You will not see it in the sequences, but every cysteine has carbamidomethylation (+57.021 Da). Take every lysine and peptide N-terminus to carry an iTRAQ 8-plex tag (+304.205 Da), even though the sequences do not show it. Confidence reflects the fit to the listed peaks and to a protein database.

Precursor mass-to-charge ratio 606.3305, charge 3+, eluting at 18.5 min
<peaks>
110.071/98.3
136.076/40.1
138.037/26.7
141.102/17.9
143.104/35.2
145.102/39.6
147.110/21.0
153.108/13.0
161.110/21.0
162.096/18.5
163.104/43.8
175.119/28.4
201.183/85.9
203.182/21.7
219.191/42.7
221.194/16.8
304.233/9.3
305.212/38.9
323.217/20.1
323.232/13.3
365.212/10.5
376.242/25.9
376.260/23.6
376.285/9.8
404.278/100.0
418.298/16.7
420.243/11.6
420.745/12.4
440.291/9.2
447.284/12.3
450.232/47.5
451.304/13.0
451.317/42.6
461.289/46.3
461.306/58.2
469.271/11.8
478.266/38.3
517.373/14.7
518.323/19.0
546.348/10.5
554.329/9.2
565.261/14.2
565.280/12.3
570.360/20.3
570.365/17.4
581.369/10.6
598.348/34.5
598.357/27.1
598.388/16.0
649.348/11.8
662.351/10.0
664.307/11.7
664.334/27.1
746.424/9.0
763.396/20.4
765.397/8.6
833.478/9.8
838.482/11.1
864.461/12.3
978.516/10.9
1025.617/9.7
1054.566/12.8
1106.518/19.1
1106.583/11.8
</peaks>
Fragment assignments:
ion	m/z
y1	175.119
y4	450.232
y5	565.261
y6	664.334
y7	763.396
y10	1106.518
b1	404.278
b2	461.306
b3	598.357
b5 2+	420.745
b6 2+	478.266
b7	1054.566
a1	376.285
a3	570.365
imm(H)	110.071
tag ion	305.212
Interpretation: VGHIEDVVVDSSTR - 99%
Modifications: only the fixed ones | Monoisotopic mass: 1815.9633 Da | Error: +3.5 ppm | Explained intensity: 37% | Residues the ladder does not order: S11-T13

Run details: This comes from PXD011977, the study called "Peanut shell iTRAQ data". organism=Arachis hypogaea. Proteolysis: trypsin. Measurements were performed with TripleTOF 5600 as the instrument.